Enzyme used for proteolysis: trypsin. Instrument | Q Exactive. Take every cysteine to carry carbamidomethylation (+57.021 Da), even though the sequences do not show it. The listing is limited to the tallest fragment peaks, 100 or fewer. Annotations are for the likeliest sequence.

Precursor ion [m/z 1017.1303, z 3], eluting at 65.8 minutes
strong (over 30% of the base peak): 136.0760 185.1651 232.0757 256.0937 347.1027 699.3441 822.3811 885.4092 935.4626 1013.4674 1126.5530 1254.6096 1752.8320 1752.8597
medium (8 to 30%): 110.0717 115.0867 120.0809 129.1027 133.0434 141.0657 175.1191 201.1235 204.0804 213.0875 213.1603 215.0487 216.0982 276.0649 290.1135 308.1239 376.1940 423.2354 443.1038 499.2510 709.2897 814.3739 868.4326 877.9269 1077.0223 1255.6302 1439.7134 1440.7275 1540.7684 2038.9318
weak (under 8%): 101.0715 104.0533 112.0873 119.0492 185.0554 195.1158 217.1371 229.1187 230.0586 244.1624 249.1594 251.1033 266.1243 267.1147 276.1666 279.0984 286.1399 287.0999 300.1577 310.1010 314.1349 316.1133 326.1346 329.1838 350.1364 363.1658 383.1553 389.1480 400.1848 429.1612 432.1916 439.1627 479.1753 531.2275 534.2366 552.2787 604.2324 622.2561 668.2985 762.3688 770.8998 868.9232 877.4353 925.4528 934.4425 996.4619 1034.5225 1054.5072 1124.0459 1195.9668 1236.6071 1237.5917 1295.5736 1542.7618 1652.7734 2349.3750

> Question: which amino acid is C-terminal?
Residue: arginine (R).

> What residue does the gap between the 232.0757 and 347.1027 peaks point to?
Observed difference: 115.0270. Matching residue: aspartate (D). Residue mass: 115.0269.

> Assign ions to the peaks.
175.1191 y_1; 276.1666 y_2; 423.2354 y_3; 552.2787 y_4; 699.3441 y_5; 814.3739 y_6; 885.4092 y_7; 1013.4674 y_8; 1126.5530 y_9; 1254.6096 y_10; 1439.7134 y_12; 1540.7684 y_13; 770.8998 y_13++; 1752.8597 y_15; 934.4425 y_16++; 2038.9318 y_18; 232.0757 b_2; 347.1027 b_3; 604.2324 b_6; 1236.6071 y_10-H2O; 1237.5917 y_10-NH3; 762.3688 y_13-NH3++; 925.4528 y_16-H2O++; 204.0804 a_2; 201.1235 DI-CO internal; 213.0875 DP internal; 229.1187 DI internal; 251.1033 SY internal; 276.0649 CD internal; 286.1399 DIG internal; 287.0999 GND internal; 290.1135 GSY-H2O internal; 308.1239 GSY internal; 314.1349 PDT internal; 389.1480 CDI internal; 400.1848 LGND internal; 429.1612 DPDT internal; 439.1627 GSYM internal; 499.2510 PDTGK internal; 101.0715 imm. Q; 104.0533 imm. M; 112.0873 imm. R-NH3; 120.0809 imm. F; 133.0434 imm. C(cam); 136.0760 imm. Y

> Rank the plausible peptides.
1) ACDIGSYMLGNDPDTGKQLQADFEFTR | 0.99

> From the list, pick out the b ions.
b2, b3 and b6.

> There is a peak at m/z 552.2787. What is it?
It is y_4 at m/z 552.2787: the last 4 residues (EFTR), charge 1+.